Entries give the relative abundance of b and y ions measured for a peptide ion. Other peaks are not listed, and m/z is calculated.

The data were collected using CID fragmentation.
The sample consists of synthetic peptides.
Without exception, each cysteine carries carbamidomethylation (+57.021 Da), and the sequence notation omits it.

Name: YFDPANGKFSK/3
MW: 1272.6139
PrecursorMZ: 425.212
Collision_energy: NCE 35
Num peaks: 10
283.6685 31 y5++
311.1390 14 b2
340.6899 1 y6++
376.2085 2 y7++
381.2133 1 y3
482.2484 100 y9++
555.7825 17 y10++
566.3297 1 y5
680.3726 4 y6
751.4097 1 y7

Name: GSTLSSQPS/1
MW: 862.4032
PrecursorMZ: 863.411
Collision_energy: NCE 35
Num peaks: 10
331.1612 3 y3
359.1925 3 b4
418.1932 2 y4
446.2245 5 b5
505.2253 3 y5
533.2566 6 b6
618.3093 2 y6
661.3151 100 b7
719.3570 2 y7
758.3679 3 b8

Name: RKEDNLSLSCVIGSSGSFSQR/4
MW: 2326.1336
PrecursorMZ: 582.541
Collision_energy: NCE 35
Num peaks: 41
303.1775 14 y2
341.1694 5 y6++
384.6854 9 y7++
390.2096 36 y3
422.2196 5 b7++
428.2014 9 y8++
434.8872 27 b11+++
456.7121 18 y9++
472.5819 86 b12+++
478.7616 14 b8++
491.5891 77 b13+++
513.2542 18 y10++
520.5997 55 b14+++
522.2776 9 b9++
529.2729 14 b4
537.2780 50 y4
549.6104 14 b15+++
562.7884 95 y11++
568.6176 18 b16+++
597.6282 23 b17+++
602.2930 36 b10++
624.3100 32 y5
643.3158 14 b5
646.6511 14 b18+++
651.8271 100 b11++
675.6617 23 b19+++
681.3315 73 y6
686.3197 9 y13++
708.3692 95 b12++
718.3479 14 b20+++
724.3514 5 y20+++
736.8799 45 b13++
742.8618 18 y14++
756.3999 5 b6
768.3635 23 y7
780.3959 32 b14++
823.9120 18 b15++
852.4227 18 b16++
855.3955 14 y8
895.9387 27 b17++
912.4170 32 y9

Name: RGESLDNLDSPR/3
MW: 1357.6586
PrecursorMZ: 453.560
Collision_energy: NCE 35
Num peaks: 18
272.1717 5 y2
294.1610 4 y5++
329.6614 4 b6++
343.1725 2 b3
351.1825 8 y6++
359.2037 22 y3
386.6828 9 b7++
408.6960 3 y7++
430.2045 5 b4
443.2249 100 b8++
474.2307 77 y4
500.7383 15 b9++
543.2885 8 b5
544.2543 5 b10++
587.3148 5 y5
658.3155 7 b6
701.3577 2 y6
772.3584 15 b7

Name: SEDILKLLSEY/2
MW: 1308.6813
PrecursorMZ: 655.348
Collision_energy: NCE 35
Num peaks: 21
217.0819 20 b2
311.1237 4 y2
332.1089 13 b3
398.1558 42 y3
445.1929 13 b4
500.2897 3 b9++
511.2399 7 y4
547.3106 2 y9++
558.2770 21 b5
564.8110 19 b10++
611.8319 1 y10++
624.3239 16 y5
686.3719 5 b6
752.4189 23 y6
799.4560 8 b7
865.5029 28 y7
912.5400 100 b8
978.5870 4 y8
999.5721 13 b9
1093.6140 13 y9
1128.6146 22 b10

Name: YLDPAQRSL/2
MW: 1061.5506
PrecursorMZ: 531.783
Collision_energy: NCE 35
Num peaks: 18
219.1339 1 y2
277.1547 34 b2
336.1954 10 y6++
375.2350 9 y3
392.1816 59 b3
393.7089 28 y7++
422.7192 3 b7++
450.2509 4 y8++
466.2352 16 b8++
489.2344 2 b4
503.2936 7 y4
560.2715 2 b5
574.3307 4 y5
671.3835 100 y6
688.3301 5 b6
786.4105 86 y7
844.4312 2 b7
899.4945 2 y8

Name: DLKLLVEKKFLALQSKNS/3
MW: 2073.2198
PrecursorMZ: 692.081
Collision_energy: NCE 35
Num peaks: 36
220.0928 3 y2
229.1183 1 b2
348.1878 3 y3
357.2133 4 b3
435.2198 12 y4
470.2973 22 b4
504.2797 1 y9++
534.3448 17 b9++
563.2784 12 y5
568.3271 9 y10++
583.3813 18 b5
607.8790 24 b10++
632.3746 28 y11++
664.4210 54 b11++
676.3624 24 y6
682.4498 18 b6
696.8959 1 y12++
699.9396 8 b12++
746.4301 26 y13++
747.3995 33 y7
756.4816 19 b13++
802.9722 49 y14++
811.4924 19 b7
820.5109 29 b14++
859.5142 82 y15++
860.4836 24 y8
864.0269 17 b15++
923.5616 29 y16++
928.0744 100 b16++
939.5873 8 b8
980.1037 2 y17++
985.0959 8 b17++
1007.5520 16 y9
1067.6823 3 b9
1135.6470 3 y10
1398.8719 1 b12

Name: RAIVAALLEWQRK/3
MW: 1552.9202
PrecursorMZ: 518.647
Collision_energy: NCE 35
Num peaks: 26
256.1712 2 b5++
291.6897 3 b6++
303.2139 10 y2
309.1795 24 y4++
348.2318 8 b7++
373.7008 10 y5++
404.7738 5 b8++
430.2429 26 y6++
431.2725 29 y3
440.2980 3 b4
469.2951 8 b9++
486.7849 13 y7++
511.3351 5 b5
557.8220 5 y9++
562.3348 5 b10++
582.3722 58 b6
607.3562 6 y10++
617.3518 66 y4
626.3641 2 b11++
695.4563 100 b7
699.4168 3 y12++
704.4146 31 b12++
746.3944 68 y5
808.5403 24 b8
859.4785 19 y6
937.5829 21 b9

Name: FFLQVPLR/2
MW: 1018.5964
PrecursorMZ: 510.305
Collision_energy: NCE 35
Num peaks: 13
242.6657 6 y4++
295.1441 63 b2
363.2371 23 y6++
385.2558 57 y3
408.2282 20 b3
436.7713 6 y7++
484.3242 43 y4
536.2867 14 b4
612.3828 54 y5
635.3552 23 b5
725.4669 97 y6
732.4079 100 b6
872.5353 3 y7

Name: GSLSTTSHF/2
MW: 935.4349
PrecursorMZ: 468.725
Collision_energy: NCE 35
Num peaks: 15
166.0863 23 y1
258.1448 13 b3
303.1452 52 y2
345.1768 23 b4
386.1852 35 b8++
390.1772 12 y3
396.6980 32 y7++
440.2140 5 y8++
446.2245 18 b5
491.2249 42 y4
547.2722 3 b6
592.2725 42 y5
679.3046 100 y6
771.3632 20 b8
792.3887 10 y7

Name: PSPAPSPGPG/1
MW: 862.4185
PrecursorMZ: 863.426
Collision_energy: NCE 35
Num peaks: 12
327.1663 34 y4
353.1819 5 b4
414.1983 2 y5
450.2347 3 b5
511.2511 55 y6
537.2667 18 b6
582.2882 3 y7
634.3195 2 b7
679.3409 100 y8
691.3409 9 b8
766.3730 6 y9
788.3937 7 b9